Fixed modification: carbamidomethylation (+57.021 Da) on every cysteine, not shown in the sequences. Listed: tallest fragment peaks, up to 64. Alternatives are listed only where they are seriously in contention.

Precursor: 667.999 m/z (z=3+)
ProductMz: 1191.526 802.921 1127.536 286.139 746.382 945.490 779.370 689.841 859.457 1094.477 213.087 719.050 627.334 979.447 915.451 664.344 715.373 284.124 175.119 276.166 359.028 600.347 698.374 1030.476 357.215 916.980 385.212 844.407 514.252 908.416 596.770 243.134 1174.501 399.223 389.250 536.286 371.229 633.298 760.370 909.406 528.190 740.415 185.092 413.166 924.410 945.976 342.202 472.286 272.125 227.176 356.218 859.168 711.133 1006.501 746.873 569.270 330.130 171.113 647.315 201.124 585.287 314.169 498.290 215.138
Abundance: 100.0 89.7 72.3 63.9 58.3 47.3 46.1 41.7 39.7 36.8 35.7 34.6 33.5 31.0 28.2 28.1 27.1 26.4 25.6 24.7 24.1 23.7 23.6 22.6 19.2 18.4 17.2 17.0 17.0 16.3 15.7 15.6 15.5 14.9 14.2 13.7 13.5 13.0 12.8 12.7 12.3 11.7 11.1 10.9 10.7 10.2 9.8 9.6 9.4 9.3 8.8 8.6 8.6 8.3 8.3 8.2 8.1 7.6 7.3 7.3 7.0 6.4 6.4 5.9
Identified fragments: 175.119 y1 +R, 276.166 y2 +T, 389.250 y3 +L, 536.286 y4 +M(ox), 664.344 y5 +Q, 779.370 y6 +D, 908.416 y7 +E, 979.447 y8 +A, 1094.477 y9 +D, 1191.526 y10 +P, 171.113 b2 +IG, 286.139 b3 +D, 498.290 b5 +VI, 627.334 b6 +E, 740.415 b7 +L, 472.286 y4-CH4SO, 600.347 y5-CH4SO, 647.315 y5-NH3, 715.373 y6-CH4SO, 915.451 y8-CH4SO, 1030.476 y9-CH4SO, 1127.536 y10-CH4SO, 1174.501 y10-NH3, 272.125 internal GDV, 284.124 internal APD, 314.169 internal ELA, 342.202 internal VIE, 356.218 internal IEL, 413.166 internal PDAE, 528.190 internal PDAED
Best match: IGDVIELAPDAEDQM(ox)LTR
Conf.: secure, 99%
Not ruled out: none
Modifications: oxidation on M15
Formula: C84H140N22O32S
Matched intensity: 52%
Protein: E3 ubiquitin-protein ligase (SMACR_06117, A0A8S8ZZX6)
Location: 100-117
Taxon: Sordaria macrospora
Neutral mass: 2000.975 Da
Residues the ladder does not order: I1-G2, V4-I5

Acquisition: Organism: Sordaria macrospora. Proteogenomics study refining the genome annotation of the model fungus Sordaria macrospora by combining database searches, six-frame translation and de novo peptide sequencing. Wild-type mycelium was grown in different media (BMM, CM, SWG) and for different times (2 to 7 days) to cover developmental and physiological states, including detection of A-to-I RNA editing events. The sample: strain: R19027 (wild type); genotype: wild type; genome: PRJNA391581; material: mycelium; time: 7 days; medium: BMM liquid medium; method: trypsin digestion, pH 8. The protease used was trypsin.